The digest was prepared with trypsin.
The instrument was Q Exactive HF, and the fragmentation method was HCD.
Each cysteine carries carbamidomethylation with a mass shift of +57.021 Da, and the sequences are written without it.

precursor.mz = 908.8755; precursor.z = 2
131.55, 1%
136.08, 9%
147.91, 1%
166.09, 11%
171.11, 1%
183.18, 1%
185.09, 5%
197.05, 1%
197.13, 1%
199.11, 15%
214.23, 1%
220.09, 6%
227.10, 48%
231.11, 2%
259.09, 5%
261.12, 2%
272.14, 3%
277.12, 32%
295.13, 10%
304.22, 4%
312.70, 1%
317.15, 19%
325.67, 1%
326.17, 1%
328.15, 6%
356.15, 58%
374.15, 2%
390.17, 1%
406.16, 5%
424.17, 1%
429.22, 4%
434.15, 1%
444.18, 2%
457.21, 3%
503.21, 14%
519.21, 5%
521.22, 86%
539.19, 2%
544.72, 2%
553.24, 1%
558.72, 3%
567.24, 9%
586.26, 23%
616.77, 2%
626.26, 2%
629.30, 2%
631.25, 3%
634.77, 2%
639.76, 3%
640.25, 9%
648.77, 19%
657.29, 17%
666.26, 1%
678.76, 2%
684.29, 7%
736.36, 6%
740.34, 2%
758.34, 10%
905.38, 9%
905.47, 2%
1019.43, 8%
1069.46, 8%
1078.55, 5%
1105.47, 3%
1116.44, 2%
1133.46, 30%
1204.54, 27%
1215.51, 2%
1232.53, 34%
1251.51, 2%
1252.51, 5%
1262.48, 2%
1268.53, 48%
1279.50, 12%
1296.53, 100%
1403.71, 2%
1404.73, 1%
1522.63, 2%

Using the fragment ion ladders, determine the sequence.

With m/z 908.8755 and charge 2+, the precursor has a neutral mass of 1815.736 Da.

The y-ion series, read from the C-terminus, with a start of 19.018 (water plus a proton):
y1 166.09: +147.07 = F
y2 295.13: +129.04 = E
y3 424.17: +129.04 = E
y4 521.22: +97.05 = P
y5 684.29: +163.07 = Y
Difference between MH+ and the last y ion: 1132.45 = a stretch of undetermined residues

b series, reading in from the N-terminus, initial value a proton (1.007):
b2 272.14: +271.13 = a gap that could be D + R
b4 457.21: +185.07 = a gap that could be A + N, or G + Q
b5 586.26: +129.05 = E
b6 657.29: +71.03 = A
b7 758.34: +101.05 = T
b8 905.38: +147.04 = M(+15.99)
b9 1019.43: +114.05 = N
b10 1133.46: +114.03 = N
b11 1296.53: +163.07 = Y
b13 1522.63: +226.10 = a gap that could be E + P
MH+ minus water minus the last b ion: 276.10 = a gap that could be E + F

Putting the steps together: <gap 271.13><gap 185.07>EATM(ox)NNYPEEF. This is not a full sequence.

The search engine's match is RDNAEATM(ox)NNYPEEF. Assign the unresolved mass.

The gap of 271.13 is RD, calculated 271.128.
The gap of 185.07 is NA, calculated 185.080.
Total: 1815.737 Da calculated, 1815.736 Da from the precursor.

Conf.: almost certain
Ion assignments: 1296.53: b11; 521.22: y4; 356.15: internal PEE; 1268.53: a11; 227.10: internal PE; 1232.53: b11-CH4SO; 277.12: y2-H2O; 1133.46: b10; 586.26: b5; 648.77: b11++; 657.29: b6; 199.11: internal PE-CO; 503.21: y4-H2O; 1279.50: b11-NH3; 166.09: y1; 295.13: y2; 758.34: b7; 136.08: Y immonium; 567.24: b10++; 905.38: b8; 640.25: b11-NH3++; 1019.43: b9; 1069.46: b10-CH4SO; 684.29: y5; 259.09: internal EE; 406.16: y3-H2O; 519.21: internal YPEE; 429.22: a4; 1105.47: a10; 272.14: b2; 558.72: b10-NH3++; 457.21: b4; 639.76: b11-H2O++; 1522.63: b13; 1116.44: b10-NH3; 261.12: internal YP; 740.34: b7-H2O; 629.30: a6; 444.18: b8-H2O++; 539.19: internal M(ox)NNY; 390.17: internal YPE; 424.17: y3